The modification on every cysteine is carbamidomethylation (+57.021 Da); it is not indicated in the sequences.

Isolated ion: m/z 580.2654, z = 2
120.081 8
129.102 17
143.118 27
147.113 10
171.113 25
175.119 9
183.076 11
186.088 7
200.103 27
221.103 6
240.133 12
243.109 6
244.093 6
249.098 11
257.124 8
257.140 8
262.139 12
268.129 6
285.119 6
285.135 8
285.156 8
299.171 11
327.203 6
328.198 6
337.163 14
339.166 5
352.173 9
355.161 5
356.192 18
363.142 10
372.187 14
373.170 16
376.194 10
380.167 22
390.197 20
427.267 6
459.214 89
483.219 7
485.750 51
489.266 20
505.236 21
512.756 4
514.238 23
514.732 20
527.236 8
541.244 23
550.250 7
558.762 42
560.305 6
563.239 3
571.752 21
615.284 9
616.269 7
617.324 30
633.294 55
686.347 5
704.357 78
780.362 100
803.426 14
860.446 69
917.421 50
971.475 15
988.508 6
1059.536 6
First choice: (carb)-AQHFQENSR [80%]
Measured neutral mass: 1158.516 Da
Ions assigned: imm. F (120.081) | y1 (175.119) | b2 (243.109) | a3 (352.173) | b3-17 (363.142) | y3 (376.194) | b3 (380.167) | y7^2+ (459.214) | y4 (505.236) | y8-18^2+ (514.238) | y8-17^2+ (514.732) | b4 (527.236) | precursor-17^2+ (571.752) | y5-18 (615.284) | y5-17 (616.269) | y5 (633.294) | y6 (780.362) | y7 (917.421)

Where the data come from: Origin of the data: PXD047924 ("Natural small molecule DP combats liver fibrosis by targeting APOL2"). The biological source of the sample is Homo sapiens. Sample conditions: strain: LX-2; material: hepatic stellate cells (live-cell labeling); comparison: 10 µM DP-PT probe versus no-probe control. The digestion used trypsin. Instrument used: Q Exactive. Fragmentation used: HCD.